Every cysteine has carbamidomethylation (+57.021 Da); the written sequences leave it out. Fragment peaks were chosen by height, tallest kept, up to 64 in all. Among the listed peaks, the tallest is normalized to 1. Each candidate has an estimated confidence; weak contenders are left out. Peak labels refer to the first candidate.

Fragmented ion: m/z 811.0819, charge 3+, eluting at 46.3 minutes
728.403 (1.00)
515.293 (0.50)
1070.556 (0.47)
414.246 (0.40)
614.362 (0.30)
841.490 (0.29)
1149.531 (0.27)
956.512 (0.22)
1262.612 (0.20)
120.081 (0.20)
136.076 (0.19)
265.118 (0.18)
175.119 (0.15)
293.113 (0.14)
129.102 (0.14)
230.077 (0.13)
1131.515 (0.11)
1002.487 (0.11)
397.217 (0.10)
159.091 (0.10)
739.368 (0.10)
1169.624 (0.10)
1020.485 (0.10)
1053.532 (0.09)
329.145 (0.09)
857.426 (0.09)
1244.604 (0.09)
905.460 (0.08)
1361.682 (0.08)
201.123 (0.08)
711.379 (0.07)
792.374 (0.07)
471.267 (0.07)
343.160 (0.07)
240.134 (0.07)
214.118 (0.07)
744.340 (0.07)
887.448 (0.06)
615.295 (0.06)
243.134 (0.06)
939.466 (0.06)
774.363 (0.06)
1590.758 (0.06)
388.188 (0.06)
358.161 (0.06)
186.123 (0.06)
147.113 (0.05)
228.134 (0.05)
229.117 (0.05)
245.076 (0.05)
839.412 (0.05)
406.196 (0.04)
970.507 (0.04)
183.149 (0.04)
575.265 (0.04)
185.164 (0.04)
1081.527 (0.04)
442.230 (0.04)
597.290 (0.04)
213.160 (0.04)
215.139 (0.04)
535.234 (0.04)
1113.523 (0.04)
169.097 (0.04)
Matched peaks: y1+ 175.12 | y4+ 414.25 | y5+ 515.29 | y6+ 614.36 | y7+ 728.40 | y8+ 841.49 | y9+ 956.51 | y10+ 1070.56 | y11+ 1169.62 | b2+ 293.11 | b3+ 406.20 | b4+ 535.23 | b6+ 792.37 | b7+ 905.46 | b8+ 1020.49 | b9+ 1149.53 | b9++ 575.27 | b10+ 1262.61 | b11+ 1361.68 | b13+ 1590.76 | y4-NH3+ 397.22 | y7-NH3+ 711.38 | y10-NH3+ 1053.53 | b3-H2O+ 388.19 | b6-H2O+ 774.36 | b7-H2O+ 887.45 | b9-H2O+ 1131.52 | b10-H2O+ 1244.60 | a2+ 265.12 | PA internal 169.10 | LV-CO internal 185.16 | VN-CO internal 186.12 | VT internal 201.12 | LV internal 213.16 | VN internal 214.12 | IE-CO internal 215.14 | IN internal 228.13 | LD internal 229.12 | ND internal 230.08 | PAA internal 240.13 | IE internal 243.13 | DE internal 245.08 | VND internal 329.15 | NDI internal 343.16 | ELD internal 358.16 | LVND internal 442.23 | imm. Y 136.08
Match: EYIEKELDELVNDINVTPAAR
Est. probability: 99%
Mods: none
Chemical formula: C106H171N27O38
Monoisotopic mass: 2430.2278 Da
Precursor error: -1.6 ppm
Bond coverage: 16 of 20
Neutral mass: 2430.224 Da
Residues the ladder does not order: E1-Y2, K5-E6, P18-A20

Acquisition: Digestion enzyme: trypsin. These are HCD spectra acquired on Q Exactive HF.